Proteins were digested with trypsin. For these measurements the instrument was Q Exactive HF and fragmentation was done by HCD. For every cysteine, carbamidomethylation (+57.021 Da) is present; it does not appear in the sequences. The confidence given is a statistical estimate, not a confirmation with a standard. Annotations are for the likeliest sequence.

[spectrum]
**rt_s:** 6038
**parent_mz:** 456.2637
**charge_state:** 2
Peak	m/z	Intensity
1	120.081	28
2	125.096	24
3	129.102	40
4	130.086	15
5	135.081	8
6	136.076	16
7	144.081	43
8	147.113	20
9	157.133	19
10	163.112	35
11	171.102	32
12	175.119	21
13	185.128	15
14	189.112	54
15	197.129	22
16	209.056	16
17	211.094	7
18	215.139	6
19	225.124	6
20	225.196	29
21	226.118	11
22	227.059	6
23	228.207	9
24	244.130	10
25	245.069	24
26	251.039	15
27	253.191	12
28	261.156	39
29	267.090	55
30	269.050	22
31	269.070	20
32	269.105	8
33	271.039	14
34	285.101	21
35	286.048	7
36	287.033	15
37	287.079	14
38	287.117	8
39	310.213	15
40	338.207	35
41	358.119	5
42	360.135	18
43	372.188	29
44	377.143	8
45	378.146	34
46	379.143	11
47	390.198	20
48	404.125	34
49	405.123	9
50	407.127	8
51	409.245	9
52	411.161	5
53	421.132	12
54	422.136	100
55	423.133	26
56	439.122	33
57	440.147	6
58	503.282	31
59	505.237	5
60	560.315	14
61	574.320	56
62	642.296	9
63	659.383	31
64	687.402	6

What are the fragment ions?
y1 +K at 147.113; y2 +N at 261.156; y3 +E at 390.198; y4 +L at 503.282; y5 +A at 574.320; y6 +I at 687.402; b2 +(pyro)-QL at 225.124; b3 +I at 338.207; b4 +A at 409.245; y1-H2O at 129.102; y1-NH3 at 130.086; y2-NH3 at 244.130; y3-H2O at 372.188; a2 at 197.129; a3 at 310.213

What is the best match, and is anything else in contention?
(pyro)-QLIALENK - 99%

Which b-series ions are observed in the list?
b2, b3 and b4.